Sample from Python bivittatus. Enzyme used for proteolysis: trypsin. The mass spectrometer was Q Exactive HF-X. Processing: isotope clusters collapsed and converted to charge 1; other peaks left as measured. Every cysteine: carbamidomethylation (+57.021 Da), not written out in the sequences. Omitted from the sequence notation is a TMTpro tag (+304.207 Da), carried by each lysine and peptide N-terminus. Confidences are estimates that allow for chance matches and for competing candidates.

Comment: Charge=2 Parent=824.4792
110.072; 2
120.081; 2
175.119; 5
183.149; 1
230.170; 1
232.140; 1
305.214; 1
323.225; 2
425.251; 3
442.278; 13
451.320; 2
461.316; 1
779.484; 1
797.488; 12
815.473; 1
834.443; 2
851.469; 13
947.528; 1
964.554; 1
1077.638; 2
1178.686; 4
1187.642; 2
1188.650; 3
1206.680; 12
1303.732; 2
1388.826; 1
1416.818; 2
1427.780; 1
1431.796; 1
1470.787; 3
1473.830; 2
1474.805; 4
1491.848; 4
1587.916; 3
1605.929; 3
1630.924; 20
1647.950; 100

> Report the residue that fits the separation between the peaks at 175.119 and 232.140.
It works out to 57.021, which fits glycine (G) (residue mass 57.021).

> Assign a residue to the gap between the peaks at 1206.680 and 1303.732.
The gap equals 97.052 and corresponds to proline (P), which has a residue mass of 97.053.

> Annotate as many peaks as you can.
- 175.12: y1
- 232.14: y2
- 442.28: y4
- 797.49: y7
- 1187.64: y10
- 461.32: b1
- 851.47: b4
- 964.55: b5
- 1077.64: b6
- 1206.68: b7
- 1303.73: b8
- 1416.82: b9
- 1473.83: b10
- 425.25: y4-NH3
- 779.48: y7-H2O
- 834.44: b4-NH3
- 947.53: b5-NH3
- 1178.69: a7
- 1388.83: a9
- 815.47: prec-H2O++
- 1647.95: prec
- 120.08: imm. F
- 305.21: intact tag

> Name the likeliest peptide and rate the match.
* RFQDLLEPLGR, almost certain